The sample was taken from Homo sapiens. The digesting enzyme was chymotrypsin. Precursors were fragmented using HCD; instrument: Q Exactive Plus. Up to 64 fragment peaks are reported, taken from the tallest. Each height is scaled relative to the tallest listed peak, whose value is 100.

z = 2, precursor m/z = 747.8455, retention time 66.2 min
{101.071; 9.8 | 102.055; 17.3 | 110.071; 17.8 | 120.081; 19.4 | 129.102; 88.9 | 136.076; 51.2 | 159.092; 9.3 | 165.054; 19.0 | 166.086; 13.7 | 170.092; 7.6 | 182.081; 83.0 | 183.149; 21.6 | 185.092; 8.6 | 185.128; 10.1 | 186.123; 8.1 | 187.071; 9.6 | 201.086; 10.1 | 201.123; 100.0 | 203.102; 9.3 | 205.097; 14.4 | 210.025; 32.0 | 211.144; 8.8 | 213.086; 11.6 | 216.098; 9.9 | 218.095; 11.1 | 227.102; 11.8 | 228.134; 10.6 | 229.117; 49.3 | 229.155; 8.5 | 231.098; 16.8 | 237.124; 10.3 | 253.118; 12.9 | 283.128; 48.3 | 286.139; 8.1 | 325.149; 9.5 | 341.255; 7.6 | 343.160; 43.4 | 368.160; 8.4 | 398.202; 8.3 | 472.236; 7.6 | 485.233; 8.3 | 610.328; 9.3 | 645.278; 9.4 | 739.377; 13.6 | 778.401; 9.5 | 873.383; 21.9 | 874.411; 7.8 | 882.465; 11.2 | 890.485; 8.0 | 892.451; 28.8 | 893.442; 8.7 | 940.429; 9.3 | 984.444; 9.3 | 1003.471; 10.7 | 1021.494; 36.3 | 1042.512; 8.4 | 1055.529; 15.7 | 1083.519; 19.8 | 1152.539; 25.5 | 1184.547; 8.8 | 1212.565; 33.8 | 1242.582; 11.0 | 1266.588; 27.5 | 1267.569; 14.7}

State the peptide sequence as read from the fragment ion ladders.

The precursor has m/z 747.8455 and charge 2+, which gives a neutral mass of 1493.676 Da.

From a start of water plus a proton (19.018), the y ions read from the C-terminal end:
y1 182.081: +163.063 = Y
y2 283.128: +101.047 = T
y(n) 778.401: +495.273 = a gap of unknown composition
y(n) 892.451: +114.050 = N
y(n) 1021.494: +129.043 = E
y(n) 1152.539: +131.045 = M
Difference between MH+ and the last y ion: 342.14 = a gap of unknown composition

Beginning at a proton (1.007), read the b ions from the N-terminus:
b2 229.117: +228.110 = tentatively D + L/I, or E + V, or M + P, order unknown
b3 343.160: +114.043 = N
b(n) 873.383: +530.223 = a gap of unknown composition
b(n) 1083.519: +210.136 = tentatively L/I + P, order unknown
b(n) 1212.565: +129.046 = E
The whole peptide (MH+ - H2O) lies 264.11 above the last b ion, matching tentatively T + Y, order unknown

From b 873.383, y 778.401 and the neutral mass: 156.09 = R

These steps get as far as [228.110]NMENR[210.136]ETY, leaving the gaps open.

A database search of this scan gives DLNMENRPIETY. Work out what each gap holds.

228.110: DL, 228.111 by calculation
210.136: PI, 210.137 by calculation
The whole peptide comes to 1493.682 Da, against 1493.676 measured.

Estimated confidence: very strong
What each peak is:
182.081,y1
283.128,y2
778.401,y6
892.451,y7
1021.494,y8
1152.539,y9
229.117,b2
343.160,b3
873.383,b7
1083.519,b9
1212.565,b10
325.149,b3-H2O
201.123,a2
1055.529,a9
183.149,internal PI-CO
203.102,internal ET-CO
211.144,internal PI
213.086,internal ET-H2O
228.134,internal LN
231.098,internal ET
102.055,imm E
136.076,imm Y